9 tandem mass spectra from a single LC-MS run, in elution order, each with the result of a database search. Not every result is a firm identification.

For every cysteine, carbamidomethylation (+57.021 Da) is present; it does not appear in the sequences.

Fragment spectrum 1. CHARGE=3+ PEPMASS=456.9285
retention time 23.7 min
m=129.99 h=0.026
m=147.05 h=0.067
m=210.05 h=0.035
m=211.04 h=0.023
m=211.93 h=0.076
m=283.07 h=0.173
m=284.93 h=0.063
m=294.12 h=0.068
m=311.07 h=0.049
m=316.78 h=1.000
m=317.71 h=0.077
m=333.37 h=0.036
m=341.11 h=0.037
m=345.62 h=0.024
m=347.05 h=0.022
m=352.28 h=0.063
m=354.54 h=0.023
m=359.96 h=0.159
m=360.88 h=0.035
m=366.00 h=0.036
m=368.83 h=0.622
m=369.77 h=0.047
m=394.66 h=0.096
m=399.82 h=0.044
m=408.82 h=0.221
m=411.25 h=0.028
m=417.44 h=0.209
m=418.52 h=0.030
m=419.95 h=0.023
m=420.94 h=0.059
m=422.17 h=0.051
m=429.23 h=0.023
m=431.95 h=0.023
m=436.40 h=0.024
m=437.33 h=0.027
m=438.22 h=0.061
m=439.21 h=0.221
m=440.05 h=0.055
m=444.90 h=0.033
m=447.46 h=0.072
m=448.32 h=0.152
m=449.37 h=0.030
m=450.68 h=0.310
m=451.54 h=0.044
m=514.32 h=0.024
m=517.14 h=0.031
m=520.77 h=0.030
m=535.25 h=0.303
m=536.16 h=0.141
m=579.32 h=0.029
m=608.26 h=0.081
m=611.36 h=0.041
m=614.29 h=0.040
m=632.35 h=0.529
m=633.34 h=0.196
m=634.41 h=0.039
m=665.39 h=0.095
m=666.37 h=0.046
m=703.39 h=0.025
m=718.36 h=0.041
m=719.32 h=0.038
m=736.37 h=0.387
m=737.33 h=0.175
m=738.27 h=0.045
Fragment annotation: y1 = 147.05; y3 = 341.11; y4 = 438.22; y5 = 535.25; y6 = 632.35; y6 2+ = 316.78; y7 = 703.39; y7 2+ = 352.28; b6 = 665.39; b7 = 736.37; b7 2+ = 368.83; b8 2+ = 417.44; b7-H2O 2+ = 359.96; precursor-H2O 3+ = 450.68; y5 13C = 536.16; y6 13C = 633.34; b6 13C = 666.37; b7 13C = 737.33
Best hit: KPIDPNAPPPPPK at M+1 (firm)
Intensity explained: 64%

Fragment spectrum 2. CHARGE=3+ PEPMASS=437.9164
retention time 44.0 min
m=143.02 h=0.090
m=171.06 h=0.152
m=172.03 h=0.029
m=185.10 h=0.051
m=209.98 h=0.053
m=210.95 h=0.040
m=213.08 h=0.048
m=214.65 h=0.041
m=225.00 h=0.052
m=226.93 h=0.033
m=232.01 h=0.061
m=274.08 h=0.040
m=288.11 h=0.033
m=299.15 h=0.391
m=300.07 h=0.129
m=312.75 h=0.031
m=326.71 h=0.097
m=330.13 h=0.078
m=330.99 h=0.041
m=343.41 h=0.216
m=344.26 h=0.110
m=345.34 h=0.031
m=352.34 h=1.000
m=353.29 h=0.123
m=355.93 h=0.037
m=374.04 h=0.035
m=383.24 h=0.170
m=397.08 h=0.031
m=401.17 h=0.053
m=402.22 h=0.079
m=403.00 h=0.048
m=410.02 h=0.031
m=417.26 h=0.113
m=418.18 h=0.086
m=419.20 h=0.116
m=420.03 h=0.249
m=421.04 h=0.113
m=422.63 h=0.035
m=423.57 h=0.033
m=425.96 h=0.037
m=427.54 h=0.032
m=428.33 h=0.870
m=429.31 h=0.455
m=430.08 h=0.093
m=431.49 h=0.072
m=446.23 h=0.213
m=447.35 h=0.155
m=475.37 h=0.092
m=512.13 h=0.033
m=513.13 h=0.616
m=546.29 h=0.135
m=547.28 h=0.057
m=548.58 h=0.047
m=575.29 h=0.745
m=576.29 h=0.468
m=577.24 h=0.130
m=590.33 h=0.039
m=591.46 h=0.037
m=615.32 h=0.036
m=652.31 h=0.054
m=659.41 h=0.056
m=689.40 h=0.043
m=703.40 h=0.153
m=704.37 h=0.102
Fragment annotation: y2 = 288.11; y3 = 417.26; y4 = 546.29; y5 = 659.41; b6 = 652.31; b6 2+ = 326.71; b7 2+ = 383.24; y4 13C = 547.28
Best hit: SKEPPLLEEIR at M+1 (tentative)

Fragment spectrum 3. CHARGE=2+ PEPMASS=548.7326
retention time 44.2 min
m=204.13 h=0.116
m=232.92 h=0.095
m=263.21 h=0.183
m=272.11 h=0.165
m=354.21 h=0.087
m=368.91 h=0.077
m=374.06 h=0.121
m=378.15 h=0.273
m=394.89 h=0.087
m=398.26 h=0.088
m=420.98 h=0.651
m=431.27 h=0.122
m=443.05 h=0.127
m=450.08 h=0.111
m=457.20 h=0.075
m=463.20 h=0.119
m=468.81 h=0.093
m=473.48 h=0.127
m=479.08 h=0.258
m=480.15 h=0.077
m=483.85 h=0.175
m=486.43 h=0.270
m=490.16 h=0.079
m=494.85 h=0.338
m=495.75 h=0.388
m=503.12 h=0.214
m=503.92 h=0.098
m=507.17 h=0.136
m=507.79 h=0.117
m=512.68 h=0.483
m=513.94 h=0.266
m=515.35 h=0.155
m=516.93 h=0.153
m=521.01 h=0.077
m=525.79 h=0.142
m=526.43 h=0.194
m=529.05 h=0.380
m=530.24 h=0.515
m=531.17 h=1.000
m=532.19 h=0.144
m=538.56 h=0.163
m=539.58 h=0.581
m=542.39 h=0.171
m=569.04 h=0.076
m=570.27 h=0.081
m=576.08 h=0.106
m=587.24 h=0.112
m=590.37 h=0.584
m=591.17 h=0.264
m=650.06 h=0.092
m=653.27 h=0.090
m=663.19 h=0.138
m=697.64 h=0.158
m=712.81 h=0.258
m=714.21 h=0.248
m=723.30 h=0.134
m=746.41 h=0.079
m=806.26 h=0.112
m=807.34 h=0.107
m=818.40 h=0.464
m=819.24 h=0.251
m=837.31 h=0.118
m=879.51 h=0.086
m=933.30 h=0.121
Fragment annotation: y3 = 374.06; y4 = 503.12; y5 = 590.37; y7 = 818.40; y8 = 933.30; b4 = 507.17; b6 = 723.30; b4-NH3 = 490.16; b8-H2O 2+ = 457.20; precursor-H2O 2+ = 539.58; y4 13C = 503.92; y5 13C = 591.17; y7 13C = 819.24
Best hit: YDDISEHAF (fair)

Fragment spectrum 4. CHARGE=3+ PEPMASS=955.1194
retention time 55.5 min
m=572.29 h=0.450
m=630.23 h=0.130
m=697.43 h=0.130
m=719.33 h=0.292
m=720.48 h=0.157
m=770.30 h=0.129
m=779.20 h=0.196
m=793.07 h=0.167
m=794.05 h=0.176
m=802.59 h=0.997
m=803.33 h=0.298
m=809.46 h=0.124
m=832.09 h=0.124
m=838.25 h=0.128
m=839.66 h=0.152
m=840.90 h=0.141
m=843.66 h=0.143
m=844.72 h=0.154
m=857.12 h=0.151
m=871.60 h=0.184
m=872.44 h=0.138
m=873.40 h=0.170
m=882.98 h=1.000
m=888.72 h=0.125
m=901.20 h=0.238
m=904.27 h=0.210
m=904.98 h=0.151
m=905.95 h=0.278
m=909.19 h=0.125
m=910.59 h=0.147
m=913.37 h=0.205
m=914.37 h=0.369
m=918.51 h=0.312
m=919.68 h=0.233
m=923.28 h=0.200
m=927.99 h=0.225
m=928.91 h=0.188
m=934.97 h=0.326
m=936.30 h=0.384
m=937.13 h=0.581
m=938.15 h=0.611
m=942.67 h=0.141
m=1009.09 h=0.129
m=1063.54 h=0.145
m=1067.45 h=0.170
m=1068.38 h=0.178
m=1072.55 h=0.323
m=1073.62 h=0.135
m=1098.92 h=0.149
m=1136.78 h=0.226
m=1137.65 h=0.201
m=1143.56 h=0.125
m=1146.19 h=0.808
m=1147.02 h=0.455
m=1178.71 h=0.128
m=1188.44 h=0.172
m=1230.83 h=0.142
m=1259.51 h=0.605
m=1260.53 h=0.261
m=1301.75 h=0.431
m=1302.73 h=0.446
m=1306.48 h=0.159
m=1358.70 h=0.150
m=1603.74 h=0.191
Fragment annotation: y6 = 572.29; y7 = 719.33; y12 = 1306.48; y15 = 1603.74; y15 2+ = 802.59; y17 2+ = 873.40; y18 2+ = 909.19; b13 = 1188.44; b14 = 1259.51; b14 2+ = 630.23; b18 2+ = 843.66; b22 2+ = 1072.55; b23 2+ = 1146.19; b26 2+ = 1301.75; b28 2+ = 1358.70; b22-H2O 2+ = 1063.54; y7 13C = 720.48; b14 13C = 1260.53
Best hit: GGFGGGYQHGQAAAPSIEDQSQFPTLGGK at M+1 (good)
Intensity explained: 35%

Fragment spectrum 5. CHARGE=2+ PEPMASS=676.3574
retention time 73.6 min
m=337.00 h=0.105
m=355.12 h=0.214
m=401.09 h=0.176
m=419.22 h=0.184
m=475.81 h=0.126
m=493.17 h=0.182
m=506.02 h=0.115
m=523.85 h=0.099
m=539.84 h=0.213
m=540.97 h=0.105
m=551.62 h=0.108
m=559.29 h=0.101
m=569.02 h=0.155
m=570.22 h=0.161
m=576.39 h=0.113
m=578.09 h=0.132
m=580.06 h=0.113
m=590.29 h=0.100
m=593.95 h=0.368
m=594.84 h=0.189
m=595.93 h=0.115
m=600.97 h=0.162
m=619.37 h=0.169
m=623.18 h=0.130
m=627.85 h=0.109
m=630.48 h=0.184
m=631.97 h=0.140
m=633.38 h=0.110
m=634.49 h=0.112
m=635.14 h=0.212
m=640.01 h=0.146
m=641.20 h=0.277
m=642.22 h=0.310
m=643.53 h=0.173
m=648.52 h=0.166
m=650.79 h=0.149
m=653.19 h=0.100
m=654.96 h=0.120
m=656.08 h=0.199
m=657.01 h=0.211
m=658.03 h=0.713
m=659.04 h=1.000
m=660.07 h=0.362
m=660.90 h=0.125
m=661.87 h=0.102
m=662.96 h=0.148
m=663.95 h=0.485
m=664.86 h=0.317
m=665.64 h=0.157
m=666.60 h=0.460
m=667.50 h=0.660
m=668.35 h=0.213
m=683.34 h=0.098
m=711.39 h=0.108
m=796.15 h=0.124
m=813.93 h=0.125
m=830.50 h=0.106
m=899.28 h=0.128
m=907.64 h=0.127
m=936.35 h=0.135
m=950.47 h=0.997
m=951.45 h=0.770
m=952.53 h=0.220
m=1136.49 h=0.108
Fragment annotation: none
Best hit: none found

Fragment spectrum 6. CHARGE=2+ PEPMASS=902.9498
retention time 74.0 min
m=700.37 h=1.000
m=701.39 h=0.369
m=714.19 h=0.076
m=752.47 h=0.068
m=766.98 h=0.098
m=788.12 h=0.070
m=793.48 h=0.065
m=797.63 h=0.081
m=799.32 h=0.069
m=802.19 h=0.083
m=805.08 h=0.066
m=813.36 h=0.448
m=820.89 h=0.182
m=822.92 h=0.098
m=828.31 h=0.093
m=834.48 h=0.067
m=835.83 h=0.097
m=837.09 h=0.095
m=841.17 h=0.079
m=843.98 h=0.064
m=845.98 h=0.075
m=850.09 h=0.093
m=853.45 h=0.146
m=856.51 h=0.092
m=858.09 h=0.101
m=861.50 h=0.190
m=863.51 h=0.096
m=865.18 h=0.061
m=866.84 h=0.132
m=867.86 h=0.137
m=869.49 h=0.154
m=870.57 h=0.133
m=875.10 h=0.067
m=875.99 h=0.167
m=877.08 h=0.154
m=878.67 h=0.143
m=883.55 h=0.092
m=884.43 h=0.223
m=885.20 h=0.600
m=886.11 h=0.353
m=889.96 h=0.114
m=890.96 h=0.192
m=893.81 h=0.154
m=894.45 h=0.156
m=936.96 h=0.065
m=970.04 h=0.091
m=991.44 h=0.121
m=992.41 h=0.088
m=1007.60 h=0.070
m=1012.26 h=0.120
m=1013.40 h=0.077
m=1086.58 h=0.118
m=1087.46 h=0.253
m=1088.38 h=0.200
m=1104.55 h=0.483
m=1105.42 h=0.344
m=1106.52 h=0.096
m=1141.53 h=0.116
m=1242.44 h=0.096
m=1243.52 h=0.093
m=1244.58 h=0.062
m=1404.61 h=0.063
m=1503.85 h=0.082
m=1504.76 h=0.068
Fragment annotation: y6 = 700.37; y7 = 813.36; y8 = 884.43; y10 = 1141.53; y11 = 1242.44; y13 = 1503.85; y13 2+ = 752.47; b8 = 991.44; b9 = 1104.55; b9-H2O = 1086.58; b9-NH3 = 1087.46; y6 13C = 701.39; b8 13C = 992.41; b9-NH3 13C = 1088.38; b9 13C = 1105.42; y11 13C = 1243.52; y13 13C = 1504.76
Best hit: NWNFTEQALPDDLIK at M+1 (firm)
Intensity explained: 43%

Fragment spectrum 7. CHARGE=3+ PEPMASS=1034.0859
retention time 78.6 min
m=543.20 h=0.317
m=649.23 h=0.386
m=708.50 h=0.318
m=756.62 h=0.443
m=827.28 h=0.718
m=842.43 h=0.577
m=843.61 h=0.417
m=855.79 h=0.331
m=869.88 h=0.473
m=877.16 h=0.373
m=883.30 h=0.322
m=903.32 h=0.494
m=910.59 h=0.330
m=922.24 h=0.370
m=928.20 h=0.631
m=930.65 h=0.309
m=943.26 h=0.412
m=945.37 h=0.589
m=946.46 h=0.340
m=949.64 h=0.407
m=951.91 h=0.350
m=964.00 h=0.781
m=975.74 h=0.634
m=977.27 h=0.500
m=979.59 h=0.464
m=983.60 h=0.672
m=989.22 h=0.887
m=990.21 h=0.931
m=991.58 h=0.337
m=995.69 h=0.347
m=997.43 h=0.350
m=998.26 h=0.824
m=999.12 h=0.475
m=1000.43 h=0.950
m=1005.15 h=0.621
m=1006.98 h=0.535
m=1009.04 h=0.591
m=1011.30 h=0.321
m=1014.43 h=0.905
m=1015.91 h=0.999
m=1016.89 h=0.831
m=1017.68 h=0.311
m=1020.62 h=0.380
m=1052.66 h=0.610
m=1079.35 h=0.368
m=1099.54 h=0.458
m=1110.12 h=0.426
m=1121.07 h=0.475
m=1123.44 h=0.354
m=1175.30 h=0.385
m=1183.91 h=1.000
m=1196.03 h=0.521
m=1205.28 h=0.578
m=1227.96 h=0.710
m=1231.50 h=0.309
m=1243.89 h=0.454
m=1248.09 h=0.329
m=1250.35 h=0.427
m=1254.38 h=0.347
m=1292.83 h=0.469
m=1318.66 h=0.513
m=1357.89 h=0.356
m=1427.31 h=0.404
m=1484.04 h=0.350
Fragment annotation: y9 = 1123.44; b8 = 842.43; b21 2+ = 1110.12; b23 2+ = 1248.09; b27 2+ = 1484.04
Best hit: LNEGVDVDGPEEGEGDSDYIQFEDEDID (tentative)

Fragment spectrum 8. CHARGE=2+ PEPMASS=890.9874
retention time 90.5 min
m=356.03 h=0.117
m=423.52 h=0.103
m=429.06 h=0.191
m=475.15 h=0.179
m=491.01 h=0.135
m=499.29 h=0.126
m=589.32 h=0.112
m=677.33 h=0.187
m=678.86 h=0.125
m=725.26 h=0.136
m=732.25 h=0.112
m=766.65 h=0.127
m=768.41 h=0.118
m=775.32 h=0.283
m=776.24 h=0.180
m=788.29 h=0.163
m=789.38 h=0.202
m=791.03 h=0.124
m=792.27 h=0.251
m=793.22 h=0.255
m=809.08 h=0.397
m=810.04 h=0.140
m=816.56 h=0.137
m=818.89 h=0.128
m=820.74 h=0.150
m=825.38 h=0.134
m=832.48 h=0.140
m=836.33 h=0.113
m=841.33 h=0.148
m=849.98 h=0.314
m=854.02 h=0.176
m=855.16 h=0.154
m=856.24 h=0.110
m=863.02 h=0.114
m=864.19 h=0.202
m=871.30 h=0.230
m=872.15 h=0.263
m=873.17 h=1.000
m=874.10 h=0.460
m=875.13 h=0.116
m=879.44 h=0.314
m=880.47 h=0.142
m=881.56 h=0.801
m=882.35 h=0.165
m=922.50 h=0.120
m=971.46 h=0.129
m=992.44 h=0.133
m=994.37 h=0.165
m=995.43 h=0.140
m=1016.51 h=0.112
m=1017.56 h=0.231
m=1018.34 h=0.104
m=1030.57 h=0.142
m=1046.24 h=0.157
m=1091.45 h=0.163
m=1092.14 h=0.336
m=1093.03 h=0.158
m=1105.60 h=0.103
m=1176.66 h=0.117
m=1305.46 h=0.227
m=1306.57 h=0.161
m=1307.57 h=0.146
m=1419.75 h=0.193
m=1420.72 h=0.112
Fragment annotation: y5 = 677.33; y6 = 792.27; y8 = 992.44; y9 = 1105.60; y10 = 1176.66; b4 = 491.01; b7 = 788.29; y6-NH3 = 775.32; b8-H2O = 871.30; precursor-H2O 2+ = 881.56; y6-NH3 13C = 776.24
Best hit: LDYVLALTVDNFLQR at M+1 (firm)
Intensity explained: 21%

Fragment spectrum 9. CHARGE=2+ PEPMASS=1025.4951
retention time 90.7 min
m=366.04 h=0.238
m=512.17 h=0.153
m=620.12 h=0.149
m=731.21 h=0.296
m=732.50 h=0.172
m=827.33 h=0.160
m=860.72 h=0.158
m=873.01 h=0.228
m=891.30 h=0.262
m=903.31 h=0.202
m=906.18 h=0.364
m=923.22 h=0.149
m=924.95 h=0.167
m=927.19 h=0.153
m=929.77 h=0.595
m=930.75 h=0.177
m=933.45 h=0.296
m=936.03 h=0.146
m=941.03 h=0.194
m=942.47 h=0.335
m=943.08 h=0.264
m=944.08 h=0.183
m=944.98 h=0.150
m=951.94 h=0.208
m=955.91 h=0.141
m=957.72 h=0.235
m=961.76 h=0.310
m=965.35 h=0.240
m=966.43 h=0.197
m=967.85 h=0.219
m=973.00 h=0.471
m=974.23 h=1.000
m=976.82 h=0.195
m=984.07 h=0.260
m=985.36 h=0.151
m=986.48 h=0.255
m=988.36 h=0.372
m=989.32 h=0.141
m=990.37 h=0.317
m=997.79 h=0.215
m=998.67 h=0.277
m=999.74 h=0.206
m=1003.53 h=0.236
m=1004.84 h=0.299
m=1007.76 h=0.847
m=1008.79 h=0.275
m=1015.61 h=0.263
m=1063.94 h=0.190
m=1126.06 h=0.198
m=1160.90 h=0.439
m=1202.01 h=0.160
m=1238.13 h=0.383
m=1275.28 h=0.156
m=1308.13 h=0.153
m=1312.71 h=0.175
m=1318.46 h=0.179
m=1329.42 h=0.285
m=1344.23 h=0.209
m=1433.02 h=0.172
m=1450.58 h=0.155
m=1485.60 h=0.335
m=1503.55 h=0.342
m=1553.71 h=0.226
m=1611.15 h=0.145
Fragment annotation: none
Best hit: unassigned

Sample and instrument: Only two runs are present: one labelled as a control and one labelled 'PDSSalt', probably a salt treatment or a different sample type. Enzyme used for proteolysis: trypsin. The experiment used CID for fragmentation. Fragment masses are of low resolution, good to about 0.5 m/z.